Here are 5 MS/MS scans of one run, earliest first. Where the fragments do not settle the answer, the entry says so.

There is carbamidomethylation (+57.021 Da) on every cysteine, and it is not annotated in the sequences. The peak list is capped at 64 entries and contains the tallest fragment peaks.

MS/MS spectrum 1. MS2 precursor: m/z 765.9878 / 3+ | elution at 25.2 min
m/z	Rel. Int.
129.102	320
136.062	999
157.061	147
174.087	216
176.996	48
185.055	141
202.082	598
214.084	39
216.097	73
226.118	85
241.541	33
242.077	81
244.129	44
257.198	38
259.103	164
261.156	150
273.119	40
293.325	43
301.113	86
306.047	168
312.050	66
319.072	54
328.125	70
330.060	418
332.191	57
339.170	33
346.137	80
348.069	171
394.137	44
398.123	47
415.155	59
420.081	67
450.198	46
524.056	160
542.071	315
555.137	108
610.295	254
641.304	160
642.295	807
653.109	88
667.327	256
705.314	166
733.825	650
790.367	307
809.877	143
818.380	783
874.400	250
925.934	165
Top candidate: NSGSSQGLGGS(+79.97)PGSHSHTTM(+15.99)ANK isolated at M+1 (prob. 85%)
PTMs: phosphorylation on S11 and oxidation on M20 | Formula: C86H140N31O39PS | Calculated monoisotopic mass: 2293.9383 Da | Backbone bonds with an ion: 7 of 22
Fragment assignments: 642.295 [y12²⁺], 818.380 [y7], 733.825 [y15-H3PO4²⁺], 202.082 [b2], 129.102 [y1-H2O], 790.367 [y16-H3PO4²⁺], 610.295 [y12-CH4SO²⁺], 174.087 [a2], 705.314 [y14-H3PO4²⁺], 259.103 [b3], 261.156 [y2], 185.055 [b2-NH3], 242.077 [b3-NH3], 346.137 [b4], 216.097 [int SQ], 328.125 [b4-H2O], 415.155 [b5-H2O], 332.191 [y3], 244.129 [y2-NH3], 273.119 [int SQG]

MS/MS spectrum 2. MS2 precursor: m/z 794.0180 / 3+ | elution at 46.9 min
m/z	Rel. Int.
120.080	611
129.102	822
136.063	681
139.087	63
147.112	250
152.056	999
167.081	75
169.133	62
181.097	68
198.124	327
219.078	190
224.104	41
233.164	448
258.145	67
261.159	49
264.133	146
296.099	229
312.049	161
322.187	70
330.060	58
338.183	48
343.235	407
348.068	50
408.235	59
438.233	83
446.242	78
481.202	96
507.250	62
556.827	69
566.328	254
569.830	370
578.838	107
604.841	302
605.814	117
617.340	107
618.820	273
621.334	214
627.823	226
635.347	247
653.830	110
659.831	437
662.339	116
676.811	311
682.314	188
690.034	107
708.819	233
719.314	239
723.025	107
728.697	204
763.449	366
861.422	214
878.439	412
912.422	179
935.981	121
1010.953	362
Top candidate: KS(+79.97)PSGPVKS(+79.97)PPLS(+79.97)PVGTT(+79.97)PVK (prob. 70%); KS(+79.97)PSGPVKS(+79.97)PPLS(+79.97)PVGT(+79.97)TPVK (prob. 15%)
These differ only in where the modification sits.
Source protein: Ashwin (C2orf49, Q9BVC5) | Protein's organism: Homo sapiens
Fragment assignments, assuming the first: 129.102 [y1-H2O], 878.439 [y8], 343.235 [y3], 763.449 [b8-H3PO4], 198.124 [b2-H3PO4], 676.811 [y12²⁺], 566.328 [int PSGPVK], 147.112 [y1], 635.347 [b7-H3PO4], 296.099 [b2], 627.823 [y12-H3PO4²⁺], 861.422 [b8], 682.314 [y6], 438.233 [int PSGPV], 258.145 [int VGT]

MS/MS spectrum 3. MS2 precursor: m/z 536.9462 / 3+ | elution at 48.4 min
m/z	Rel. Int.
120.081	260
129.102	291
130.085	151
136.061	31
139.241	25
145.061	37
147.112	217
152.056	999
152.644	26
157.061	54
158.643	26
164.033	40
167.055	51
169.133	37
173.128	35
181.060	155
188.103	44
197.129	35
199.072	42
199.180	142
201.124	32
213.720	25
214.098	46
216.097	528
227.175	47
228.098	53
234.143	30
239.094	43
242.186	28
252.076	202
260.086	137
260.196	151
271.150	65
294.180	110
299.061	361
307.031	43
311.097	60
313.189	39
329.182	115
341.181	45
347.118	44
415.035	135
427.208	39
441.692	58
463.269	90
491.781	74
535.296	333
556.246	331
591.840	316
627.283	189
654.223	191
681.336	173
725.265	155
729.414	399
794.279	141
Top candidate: not identified

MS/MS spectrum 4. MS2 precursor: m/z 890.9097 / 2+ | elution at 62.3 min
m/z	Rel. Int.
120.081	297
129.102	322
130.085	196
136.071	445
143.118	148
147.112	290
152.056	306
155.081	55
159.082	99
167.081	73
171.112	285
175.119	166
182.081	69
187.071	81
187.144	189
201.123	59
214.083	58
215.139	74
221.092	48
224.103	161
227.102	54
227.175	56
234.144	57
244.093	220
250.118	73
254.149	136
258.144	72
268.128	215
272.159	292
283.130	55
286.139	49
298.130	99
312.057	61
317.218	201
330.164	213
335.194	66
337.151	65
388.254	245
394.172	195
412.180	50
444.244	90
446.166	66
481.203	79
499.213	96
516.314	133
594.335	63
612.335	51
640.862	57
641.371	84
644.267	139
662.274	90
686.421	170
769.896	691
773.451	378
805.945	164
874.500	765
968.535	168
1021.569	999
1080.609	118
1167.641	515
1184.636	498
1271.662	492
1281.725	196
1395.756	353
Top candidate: SGS(+79.97)PTSYFTSGLQAGLK (prob. 95%)
PTMs: phosphorylation on S3 | Formula: C75H118N19O29P | Calculated monoisotopic mass: 1779.8080 Da | Backbone bonds with an ion: 11 of 16 | Source protein: Ribonucleoprotein PTB-binding 1 (RAVER1, Q8IY67) | Protein's organism: Homo sapiens | Peptide ends: one end was not made by the enzyme
Fragment assignments: 1021.569 [y10], 874.500 [y9], 769.896 [y15-H3PO4²⁺], 1184.636 [y11], 1271.662 [y12], 773.451 [y8], 129.102 [y1-H2O], 120.081 [F immonium], 147.112 [y1], 171.112 [int GL], 388.254 [y4], 268.128 [int PTS-H2O], 317.218 [y3], 130.085 [y1-NH3], 686.421 [y7], 143.118 [int GL-CO], 516.314 [y5], 499.213 [b6-H3PO4], 662.274 [b7-H3PO4], 258.144 [int SGL], 312.057 [b3], 214.083 [b3-H3PO4], 412.180 [b5-H3PO4], 286.139 [int PTS]

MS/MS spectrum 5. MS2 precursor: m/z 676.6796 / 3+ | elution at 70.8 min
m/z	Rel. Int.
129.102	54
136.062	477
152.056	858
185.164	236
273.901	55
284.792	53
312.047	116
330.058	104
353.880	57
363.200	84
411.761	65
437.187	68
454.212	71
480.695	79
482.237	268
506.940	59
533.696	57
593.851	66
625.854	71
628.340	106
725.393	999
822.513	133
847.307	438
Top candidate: unidentified

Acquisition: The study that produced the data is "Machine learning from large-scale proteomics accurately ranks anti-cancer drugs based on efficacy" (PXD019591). The origin of the sample is Homo sapiens. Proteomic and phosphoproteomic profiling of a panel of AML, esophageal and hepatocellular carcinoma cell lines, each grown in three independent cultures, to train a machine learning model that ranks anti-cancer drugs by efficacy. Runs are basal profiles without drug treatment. Conditions of this sample: material: cancer cell line. Digestion enzyme: trypsin. Instrument: Q Exactive Plus.